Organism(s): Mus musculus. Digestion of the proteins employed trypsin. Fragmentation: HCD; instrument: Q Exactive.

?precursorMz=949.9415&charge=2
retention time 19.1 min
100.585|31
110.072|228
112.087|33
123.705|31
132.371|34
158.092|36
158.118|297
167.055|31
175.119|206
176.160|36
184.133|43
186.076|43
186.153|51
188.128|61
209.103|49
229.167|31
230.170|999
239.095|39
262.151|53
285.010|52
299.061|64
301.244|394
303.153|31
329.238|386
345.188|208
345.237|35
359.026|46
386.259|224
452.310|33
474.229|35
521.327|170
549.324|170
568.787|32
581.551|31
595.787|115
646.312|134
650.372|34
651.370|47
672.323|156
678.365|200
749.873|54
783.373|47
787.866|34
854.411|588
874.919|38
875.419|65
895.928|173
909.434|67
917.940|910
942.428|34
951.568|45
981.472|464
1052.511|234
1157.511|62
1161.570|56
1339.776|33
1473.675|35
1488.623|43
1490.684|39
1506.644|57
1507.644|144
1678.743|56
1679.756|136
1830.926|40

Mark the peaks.
175.12: y1
262.15: y2
329.24: b1
386.26: b2
549.32: b3
678.37: b4
981.47: b7
1052.51: b8
1490.68: b12
158.09: y1-NH3
345.19: y3-CH4SO
474.23: y4-CH4SO
646.31: y6-CH4SO
783.37: y7-CH4SO
854.41: y8-CH4SO
1157.51: y11-CH4SO
1506.64: y14-CH4SO
672.32: b11-H2O²⁺
301.24: a1
521.33: a3
650.37: a4
917.94: parent-CH4SO²⁺
110.07: immonium H
112.09: immonium R-NH3
230.17: intact tag

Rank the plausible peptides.
- [TMT6plex]-VGYETSDAHATEM[Oxidation]SR [0.99]